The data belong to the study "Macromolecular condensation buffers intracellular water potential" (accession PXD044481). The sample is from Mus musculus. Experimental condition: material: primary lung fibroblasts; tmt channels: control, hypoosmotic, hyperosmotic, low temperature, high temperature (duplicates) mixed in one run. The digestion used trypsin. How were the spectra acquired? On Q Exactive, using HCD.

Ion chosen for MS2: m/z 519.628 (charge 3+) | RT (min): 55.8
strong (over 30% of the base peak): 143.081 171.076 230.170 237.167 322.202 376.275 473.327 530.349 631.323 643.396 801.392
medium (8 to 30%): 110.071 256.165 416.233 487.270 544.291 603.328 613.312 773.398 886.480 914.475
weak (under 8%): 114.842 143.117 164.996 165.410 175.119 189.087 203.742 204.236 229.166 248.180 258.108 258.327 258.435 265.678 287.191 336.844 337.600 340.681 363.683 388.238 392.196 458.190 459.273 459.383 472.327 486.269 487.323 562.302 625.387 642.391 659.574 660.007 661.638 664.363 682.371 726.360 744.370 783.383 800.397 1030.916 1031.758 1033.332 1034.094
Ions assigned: 376.275 y1, 473.327 y2, 237.167 y2(2+), 530.349 y3, 265.678 y3(2+), 643.396 y4, 322.202 y4(2+), 287.191 b1, 416.233 b2, 487.270 b3, 544.291 b4, 631.323 b5, 744.370 b6, 801.392 b7, 914.475 b8, 625.387 y4-H2O, 613.312 b5-H2O, 726.360 b6-H2O, 783.383 b7-H2O, 388.238 a2, 459.273 a3, 603.328 a5, 773.398 a7, 886.480 a8, 143.081 int P[+15.9949]G-CO, 171.076 int P[+15.9949]G, 258.108 int EAG, 230.170 whole tag
ID: [+229.1629]-GEAGSP[+15.9949]GIP[+15.9949]GPK[+229.1629] - probable
Calculated monoisotopic mass: 1555.8612 Da | Share of listed intensity explained: 87% | Cleavages seen: 11 of 11 | Protein: Collagen alpha-1(III) chain (Col3a1, P08121) | Residues: 449-460